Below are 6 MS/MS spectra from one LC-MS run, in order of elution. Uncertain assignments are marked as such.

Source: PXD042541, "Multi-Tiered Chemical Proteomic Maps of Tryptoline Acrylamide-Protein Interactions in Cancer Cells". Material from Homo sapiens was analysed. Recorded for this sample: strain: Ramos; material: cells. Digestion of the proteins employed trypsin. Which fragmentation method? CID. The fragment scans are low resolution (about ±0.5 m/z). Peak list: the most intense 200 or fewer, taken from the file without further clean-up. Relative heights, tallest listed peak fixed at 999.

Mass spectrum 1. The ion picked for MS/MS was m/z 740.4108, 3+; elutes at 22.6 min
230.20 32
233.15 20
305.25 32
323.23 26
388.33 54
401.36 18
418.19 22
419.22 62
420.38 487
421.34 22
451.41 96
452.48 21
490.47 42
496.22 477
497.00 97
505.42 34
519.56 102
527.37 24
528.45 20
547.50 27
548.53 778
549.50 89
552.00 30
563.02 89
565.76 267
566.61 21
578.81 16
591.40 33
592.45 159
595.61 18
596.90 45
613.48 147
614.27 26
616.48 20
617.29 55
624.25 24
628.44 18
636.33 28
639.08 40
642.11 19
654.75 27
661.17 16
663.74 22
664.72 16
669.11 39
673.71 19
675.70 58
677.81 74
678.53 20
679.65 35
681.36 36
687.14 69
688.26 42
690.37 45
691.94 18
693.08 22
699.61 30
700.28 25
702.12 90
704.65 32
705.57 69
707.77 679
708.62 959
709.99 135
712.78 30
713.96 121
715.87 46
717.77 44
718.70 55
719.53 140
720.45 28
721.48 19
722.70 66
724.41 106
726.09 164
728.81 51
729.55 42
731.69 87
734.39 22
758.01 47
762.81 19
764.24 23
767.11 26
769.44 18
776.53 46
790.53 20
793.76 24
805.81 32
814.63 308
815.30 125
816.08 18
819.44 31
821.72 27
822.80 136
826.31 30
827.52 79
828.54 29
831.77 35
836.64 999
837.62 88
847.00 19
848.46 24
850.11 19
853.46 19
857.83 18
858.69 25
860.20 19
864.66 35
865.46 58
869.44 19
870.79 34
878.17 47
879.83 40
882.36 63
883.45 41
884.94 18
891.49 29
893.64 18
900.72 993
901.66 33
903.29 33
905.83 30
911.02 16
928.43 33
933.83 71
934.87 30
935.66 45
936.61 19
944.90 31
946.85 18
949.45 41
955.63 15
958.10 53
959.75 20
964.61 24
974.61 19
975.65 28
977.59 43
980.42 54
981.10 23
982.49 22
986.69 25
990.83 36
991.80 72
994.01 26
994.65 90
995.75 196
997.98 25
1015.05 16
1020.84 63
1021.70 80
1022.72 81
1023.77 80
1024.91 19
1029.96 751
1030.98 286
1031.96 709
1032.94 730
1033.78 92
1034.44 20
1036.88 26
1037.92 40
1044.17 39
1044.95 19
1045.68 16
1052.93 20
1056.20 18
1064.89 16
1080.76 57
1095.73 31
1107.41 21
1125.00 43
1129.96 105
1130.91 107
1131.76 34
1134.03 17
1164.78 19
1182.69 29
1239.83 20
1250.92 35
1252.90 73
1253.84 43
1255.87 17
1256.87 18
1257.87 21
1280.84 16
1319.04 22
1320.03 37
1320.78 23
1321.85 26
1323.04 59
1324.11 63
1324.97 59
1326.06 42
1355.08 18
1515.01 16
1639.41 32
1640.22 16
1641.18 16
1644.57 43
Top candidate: [TMTpro]-N[Deamidated]GDIC[Carbamidomethyl]ETSGK[TMTpro]PK[TMTpro]
Est. probability: 0.95
Annotation:
  451.41 y1
  548.53 y2
  1037.92 y4
  519.56 y4²⁺
  563.02 y5²⁺
  613.48 y6²⁺
  814.63 y9²⁺
  900.72 y11²⁺
  420.38 b1
  592.45 b3
  705.57 b4
  865.46 b5
  994.65 b6
  1095.73 b7
  1182.69 b8
  836.64 b10²⁺
  421.34 b1 M+1
  452.48 y1 M+1
  549.50 y2 M+1

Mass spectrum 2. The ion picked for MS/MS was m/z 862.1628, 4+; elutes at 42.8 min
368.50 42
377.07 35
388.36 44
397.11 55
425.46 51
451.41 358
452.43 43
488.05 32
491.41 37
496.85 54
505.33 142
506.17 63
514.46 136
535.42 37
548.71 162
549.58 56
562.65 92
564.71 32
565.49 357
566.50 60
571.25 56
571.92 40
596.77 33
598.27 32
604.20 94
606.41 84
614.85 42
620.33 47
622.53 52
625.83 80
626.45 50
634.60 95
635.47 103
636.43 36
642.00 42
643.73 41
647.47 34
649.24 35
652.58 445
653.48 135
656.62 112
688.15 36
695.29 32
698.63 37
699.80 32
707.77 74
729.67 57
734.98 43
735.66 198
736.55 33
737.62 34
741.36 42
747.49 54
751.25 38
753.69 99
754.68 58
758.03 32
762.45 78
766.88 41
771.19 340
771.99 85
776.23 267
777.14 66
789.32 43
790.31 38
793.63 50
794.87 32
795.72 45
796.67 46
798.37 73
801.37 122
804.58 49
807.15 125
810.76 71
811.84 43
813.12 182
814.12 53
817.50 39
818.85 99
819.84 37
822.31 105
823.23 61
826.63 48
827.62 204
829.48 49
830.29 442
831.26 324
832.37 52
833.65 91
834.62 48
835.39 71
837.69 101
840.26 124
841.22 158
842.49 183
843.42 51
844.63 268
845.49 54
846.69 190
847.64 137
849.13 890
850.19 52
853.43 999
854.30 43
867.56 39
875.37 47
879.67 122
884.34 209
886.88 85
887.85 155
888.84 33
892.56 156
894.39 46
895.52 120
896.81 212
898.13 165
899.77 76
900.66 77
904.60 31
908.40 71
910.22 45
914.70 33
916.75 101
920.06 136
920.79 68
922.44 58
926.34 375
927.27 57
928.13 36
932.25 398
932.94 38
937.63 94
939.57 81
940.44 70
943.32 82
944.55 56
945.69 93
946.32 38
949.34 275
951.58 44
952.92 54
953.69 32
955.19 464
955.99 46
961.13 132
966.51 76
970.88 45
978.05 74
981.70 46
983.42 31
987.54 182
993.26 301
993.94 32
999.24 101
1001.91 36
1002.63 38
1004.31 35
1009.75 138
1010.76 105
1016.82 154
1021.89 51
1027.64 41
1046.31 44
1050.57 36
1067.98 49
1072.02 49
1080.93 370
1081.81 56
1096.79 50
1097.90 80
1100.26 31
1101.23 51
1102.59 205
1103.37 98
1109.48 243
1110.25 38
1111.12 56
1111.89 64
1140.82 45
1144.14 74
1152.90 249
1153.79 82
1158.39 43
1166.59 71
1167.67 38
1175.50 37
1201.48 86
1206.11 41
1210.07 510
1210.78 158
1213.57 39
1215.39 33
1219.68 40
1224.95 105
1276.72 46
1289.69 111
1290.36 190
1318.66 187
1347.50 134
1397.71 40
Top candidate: [TMTpro]-ADMLC[Carbamidomethyl]NSQSN[Deamidated]DILQHQGSNC[Carbamidomethyl]GGTSNK[TMTpro]
Est. probability: 0.35
Alternative assignments: [TMTpro]-ADMLC[Carbamidomethyl]NSQSNDILQHQ[Deamidated]GSNC[Carbamidomethyl]GGTSNK[TMTpro] (0.15); [TMTpro]-ADMLC[Carbamidomethyl]NSQSNDILQ[Deamidated]HQGSNC[Carbamidomethyl]GGTSNK[TMTpro] (0.10); [TMTpro]-ADMLC[Carbamidomethyl]NSQSNDILQHQGSN[Deamidated]C[Carbamidomethyl]GGTSNK[TMTpro] (0.10); another sequence or form (0.30)
Annotation (best match):
  451.41 y1
  565.49 y2
  652.58 y3
  753.69 y4
  1027.64 y7
  514.46 y7²⁺
  776.23 y12²⁺
  840.26 y13²⁺
  896.81 y14²⁺
  491.41 b2
  622.53 b3
  895.52 b5
  1080.93 b16²⁺
  1210.07 b19²⁺
  1290.36 b20²⁺
  1318.66 b21²⁺
  635.47 y3-NH3
  1009.75 b6 or y7-H2O
  1347.50 b22²⁺ or y22-H2O²⁺
  452.43 y1 M+1
  566.50 y2 M+1
  636.43 y3-NH3 M+1
  653.48 y3 M+1
  754.68 y4 M+1

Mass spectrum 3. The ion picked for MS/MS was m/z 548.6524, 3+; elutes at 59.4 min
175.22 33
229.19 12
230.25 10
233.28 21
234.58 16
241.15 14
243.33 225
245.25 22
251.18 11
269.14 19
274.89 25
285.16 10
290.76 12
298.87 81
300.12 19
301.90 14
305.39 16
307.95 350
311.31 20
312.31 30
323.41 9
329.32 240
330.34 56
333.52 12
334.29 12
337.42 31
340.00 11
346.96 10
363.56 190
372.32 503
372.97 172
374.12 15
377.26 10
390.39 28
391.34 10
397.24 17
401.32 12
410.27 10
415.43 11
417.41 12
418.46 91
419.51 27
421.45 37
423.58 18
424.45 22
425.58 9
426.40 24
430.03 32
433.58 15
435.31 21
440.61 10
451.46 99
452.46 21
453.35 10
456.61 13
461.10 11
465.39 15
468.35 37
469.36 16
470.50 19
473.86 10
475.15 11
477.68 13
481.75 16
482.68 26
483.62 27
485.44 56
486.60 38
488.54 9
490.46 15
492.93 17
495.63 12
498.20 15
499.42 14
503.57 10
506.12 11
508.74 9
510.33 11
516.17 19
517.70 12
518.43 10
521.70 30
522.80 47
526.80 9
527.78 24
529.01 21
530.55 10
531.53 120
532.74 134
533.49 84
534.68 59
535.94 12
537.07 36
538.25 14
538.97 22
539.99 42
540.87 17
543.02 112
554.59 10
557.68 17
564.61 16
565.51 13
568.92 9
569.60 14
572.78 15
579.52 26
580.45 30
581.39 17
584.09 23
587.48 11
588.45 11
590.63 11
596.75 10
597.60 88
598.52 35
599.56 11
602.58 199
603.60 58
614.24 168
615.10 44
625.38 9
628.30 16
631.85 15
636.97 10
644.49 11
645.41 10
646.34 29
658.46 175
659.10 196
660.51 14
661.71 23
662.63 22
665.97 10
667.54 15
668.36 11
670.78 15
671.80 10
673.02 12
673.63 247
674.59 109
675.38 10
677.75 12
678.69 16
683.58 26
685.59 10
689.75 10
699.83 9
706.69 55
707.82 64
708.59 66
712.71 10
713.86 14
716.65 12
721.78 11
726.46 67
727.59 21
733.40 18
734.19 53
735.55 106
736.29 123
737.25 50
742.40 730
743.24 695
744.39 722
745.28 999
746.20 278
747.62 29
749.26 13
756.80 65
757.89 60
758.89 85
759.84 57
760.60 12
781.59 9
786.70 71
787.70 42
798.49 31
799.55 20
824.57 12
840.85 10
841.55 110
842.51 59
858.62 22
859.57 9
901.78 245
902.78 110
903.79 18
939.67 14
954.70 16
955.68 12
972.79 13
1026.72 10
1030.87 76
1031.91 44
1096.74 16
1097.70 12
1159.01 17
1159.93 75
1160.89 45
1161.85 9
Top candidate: [TMTpro]-LLAALDEERPGR
Est. probability: 0.99
Annotation:
  175.22 y1
  329.32 y3
  485.44 y4
  243.33 y4²⁺
  307.95 y5²⁺
  372.32 y6²⁺
  858.62 y7
  430.03 y7²⁺
  614.24 y11²⁺
  418.46 b1
  531.53 b2
  602.58 b3
  673.63 b4
  786.70 b5
  901.78 b6
  451.46 b6²⁺
  1030.87 b7
  1159.93 b8
  580.45 b8²⁺
  658.46 b9²⁺
  735.55 b11²⁺
  312.31 y3-NH3
  468.35 y4-NH3
  363.56 y6-H2O²⁺
  841.55 y7-NH3
  390.39 a1
  543.02 precursor-H2O³⁺
  419.51 b1 M+1
  603.60 b3 M+1
  674.59 b4 M+1
  787.70 b5 M+1
  842.51 y7-NH3 M+1
  859.57 y7 M+1
  902.78 b6 M+1
  1031.91 b7 M+1
  1160.89 b8 M+1

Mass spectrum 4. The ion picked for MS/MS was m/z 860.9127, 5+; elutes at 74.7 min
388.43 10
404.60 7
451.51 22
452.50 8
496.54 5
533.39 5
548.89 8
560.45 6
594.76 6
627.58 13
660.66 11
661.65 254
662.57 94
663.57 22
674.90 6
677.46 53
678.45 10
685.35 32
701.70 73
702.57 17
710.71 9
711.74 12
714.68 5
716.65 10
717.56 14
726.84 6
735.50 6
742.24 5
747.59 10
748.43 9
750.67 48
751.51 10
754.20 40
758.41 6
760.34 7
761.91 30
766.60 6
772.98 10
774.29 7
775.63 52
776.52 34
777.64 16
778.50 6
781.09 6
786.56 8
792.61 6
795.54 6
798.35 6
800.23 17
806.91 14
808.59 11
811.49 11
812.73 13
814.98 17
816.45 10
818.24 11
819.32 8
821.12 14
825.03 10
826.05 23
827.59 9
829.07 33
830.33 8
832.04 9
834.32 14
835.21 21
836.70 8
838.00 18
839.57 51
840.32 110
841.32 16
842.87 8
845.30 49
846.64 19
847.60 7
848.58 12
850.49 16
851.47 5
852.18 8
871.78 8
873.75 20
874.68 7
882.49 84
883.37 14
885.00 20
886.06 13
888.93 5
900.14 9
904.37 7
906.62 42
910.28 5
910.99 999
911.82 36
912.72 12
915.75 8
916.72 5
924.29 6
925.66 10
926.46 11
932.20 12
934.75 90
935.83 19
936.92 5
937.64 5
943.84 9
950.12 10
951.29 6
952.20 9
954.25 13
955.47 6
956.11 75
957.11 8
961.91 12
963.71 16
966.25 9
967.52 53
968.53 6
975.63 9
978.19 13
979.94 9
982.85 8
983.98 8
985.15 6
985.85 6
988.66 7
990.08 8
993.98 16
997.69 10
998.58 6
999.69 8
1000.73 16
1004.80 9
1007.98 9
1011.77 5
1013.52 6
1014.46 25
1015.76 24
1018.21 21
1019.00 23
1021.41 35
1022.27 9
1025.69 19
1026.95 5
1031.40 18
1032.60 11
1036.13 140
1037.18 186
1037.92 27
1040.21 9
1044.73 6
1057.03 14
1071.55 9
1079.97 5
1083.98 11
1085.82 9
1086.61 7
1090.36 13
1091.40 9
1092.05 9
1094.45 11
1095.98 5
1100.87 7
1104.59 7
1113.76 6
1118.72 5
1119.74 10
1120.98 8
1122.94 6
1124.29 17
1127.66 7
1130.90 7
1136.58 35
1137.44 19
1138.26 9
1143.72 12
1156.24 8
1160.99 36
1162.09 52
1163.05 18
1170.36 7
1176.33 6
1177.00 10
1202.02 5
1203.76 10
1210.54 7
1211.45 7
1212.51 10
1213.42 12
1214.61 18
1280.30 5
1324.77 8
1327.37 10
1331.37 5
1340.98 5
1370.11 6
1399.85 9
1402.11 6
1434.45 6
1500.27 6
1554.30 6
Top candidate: [TMTpro]-VEELPPK[TMTpro]PLEQGDETPK[TMTpro]PPK[TMTpro]PDPLK[TMTpro] isolated at M+1
Est. probability: 0.98
Annotation:
  451.51 y1
  661.65 y3
  754.20 y12³⁺
  775.63 b4
  701.70 b7²⁺
  1021.41 b13²⁺
  1136.58 b15²⁺
  452.50 y1 M+1

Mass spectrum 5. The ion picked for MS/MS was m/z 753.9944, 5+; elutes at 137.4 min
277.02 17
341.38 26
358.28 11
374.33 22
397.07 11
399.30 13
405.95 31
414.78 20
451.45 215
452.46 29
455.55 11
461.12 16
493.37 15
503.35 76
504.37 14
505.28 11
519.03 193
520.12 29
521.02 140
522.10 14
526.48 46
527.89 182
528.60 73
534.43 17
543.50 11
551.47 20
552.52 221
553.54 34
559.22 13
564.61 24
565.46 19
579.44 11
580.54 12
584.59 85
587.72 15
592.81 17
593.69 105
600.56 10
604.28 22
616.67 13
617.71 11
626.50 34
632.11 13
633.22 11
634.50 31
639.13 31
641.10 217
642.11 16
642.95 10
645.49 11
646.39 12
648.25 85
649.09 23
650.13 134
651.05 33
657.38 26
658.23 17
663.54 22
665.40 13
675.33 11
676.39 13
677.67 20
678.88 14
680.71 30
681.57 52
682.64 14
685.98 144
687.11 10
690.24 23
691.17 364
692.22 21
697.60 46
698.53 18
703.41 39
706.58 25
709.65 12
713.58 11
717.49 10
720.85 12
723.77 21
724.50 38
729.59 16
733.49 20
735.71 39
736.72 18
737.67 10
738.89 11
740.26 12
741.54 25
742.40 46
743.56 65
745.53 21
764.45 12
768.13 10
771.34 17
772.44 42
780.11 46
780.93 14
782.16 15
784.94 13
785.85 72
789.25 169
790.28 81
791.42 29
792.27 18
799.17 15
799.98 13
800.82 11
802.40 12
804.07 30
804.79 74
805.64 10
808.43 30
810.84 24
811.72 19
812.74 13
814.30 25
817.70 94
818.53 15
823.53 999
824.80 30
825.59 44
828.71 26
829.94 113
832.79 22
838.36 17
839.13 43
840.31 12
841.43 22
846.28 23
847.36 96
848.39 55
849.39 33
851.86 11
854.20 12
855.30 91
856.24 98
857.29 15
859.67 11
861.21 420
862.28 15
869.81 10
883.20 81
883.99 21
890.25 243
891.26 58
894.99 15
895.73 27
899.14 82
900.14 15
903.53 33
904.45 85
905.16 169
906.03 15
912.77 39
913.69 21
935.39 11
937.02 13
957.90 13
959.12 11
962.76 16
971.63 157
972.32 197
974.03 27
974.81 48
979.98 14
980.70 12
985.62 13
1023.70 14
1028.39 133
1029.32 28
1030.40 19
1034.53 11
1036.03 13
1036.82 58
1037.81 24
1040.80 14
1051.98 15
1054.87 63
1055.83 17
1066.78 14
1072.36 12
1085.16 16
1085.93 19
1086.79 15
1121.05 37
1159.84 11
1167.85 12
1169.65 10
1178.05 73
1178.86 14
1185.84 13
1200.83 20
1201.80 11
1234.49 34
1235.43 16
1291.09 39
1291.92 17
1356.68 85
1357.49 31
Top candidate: [TMTpro]-VVLHDGDPN[Deamidated]EPVSDYINANIIMPEFETK[TMTpro]
Est. probability: 0.50
Alternative assignments: [TMTpro]-VVLHDGDPNEPVSDYINANIIMPEFETK[TMTpro] isolated at M+1 (0.20); [TMTpro]-VVLHDGDPNEPVSDYIN[Deamidated]ANIIMPEFETK[TMTpro] (0.10); [TMTpro]-VVLHDGDPNEPVSDYINAN[Deamidated]IIMPEFETK[TMTpro] (0.05)
The 1 Da shift has two readings: isotope or deamidation.
Annotation (best match):
  451.45 y1
  552.52 y2
  527.89 y6²⁺
  593.69 y7²⁺
  650.13 y8²⁺
  856.24 y12²⁺
  503.35 b2
  521.02 b7²⁺
  691.17 b10²⁺
  890.25 b14²⁺
  972.32 b15²⁺
  1028.39 b16²⁺
  1121.05 b18²⁺
  1356.68 b22²⁺
  452.46 y1 M+1
  504.37 b2 M+1
  553.54 y2 M+1

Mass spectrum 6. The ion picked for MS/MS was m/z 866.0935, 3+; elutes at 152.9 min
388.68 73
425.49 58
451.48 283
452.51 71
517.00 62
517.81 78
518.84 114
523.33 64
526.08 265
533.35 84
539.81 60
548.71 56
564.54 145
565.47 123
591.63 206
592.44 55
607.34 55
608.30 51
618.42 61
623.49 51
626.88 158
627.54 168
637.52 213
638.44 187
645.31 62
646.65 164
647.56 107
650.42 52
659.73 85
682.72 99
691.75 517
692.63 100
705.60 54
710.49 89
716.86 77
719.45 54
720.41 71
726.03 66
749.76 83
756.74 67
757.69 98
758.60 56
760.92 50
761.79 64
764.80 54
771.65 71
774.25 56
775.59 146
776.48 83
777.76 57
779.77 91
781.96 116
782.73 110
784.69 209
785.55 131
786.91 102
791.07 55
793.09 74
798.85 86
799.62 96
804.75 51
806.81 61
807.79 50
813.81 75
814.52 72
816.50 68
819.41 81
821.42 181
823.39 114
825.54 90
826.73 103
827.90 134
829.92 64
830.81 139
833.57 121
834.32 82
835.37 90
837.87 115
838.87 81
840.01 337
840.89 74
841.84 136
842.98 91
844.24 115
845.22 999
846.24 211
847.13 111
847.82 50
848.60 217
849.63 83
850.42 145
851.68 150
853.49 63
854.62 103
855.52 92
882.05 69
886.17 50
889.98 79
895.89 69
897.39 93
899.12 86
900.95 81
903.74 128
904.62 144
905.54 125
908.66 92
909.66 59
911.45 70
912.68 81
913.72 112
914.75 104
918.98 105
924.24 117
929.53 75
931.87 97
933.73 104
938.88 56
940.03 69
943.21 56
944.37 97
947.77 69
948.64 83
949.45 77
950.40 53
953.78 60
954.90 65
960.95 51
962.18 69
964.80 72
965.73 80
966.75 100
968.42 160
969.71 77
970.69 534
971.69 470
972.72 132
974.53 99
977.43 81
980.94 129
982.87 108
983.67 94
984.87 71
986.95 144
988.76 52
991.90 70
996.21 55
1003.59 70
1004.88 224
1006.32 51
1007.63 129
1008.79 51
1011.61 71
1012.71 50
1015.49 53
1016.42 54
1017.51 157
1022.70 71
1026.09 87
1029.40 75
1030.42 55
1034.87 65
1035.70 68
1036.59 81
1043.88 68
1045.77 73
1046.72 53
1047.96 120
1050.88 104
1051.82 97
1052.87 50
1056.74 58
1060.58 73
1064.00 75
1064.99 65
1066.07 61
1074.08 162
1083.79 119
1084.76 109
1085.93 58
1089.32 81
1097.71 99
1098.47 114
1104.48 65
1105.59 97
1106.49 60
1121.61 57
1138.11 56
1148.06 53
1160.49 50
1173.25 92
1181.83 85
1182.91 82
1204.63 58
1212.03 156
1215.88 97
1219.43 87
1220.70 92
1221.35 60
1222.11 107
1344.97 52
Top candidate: [TMTpro]-DLLEQM[Oxidation]MAEMIGEFPDLHR isolated at M+1
Est. probability: 0.50
Alternative assignments: [TMTpro]-DLLEQMM[Oxidation]AEMIGEFPDLHR isolated at M+1 (0.25); another sequence or form (0.25)
The fragments leave the site open.
Annotation (best match):
  425.49 y3
  637.52 y5
  784.69 y6
  913.72 y7
  970.69 y8
  1083.79 y9
  646.65 b3
  775.59 b4
  903.74 b5
  1181.83 b7
  691.75 b9²⁺
  776.48 b4 M+1
  785.55 y6 M+1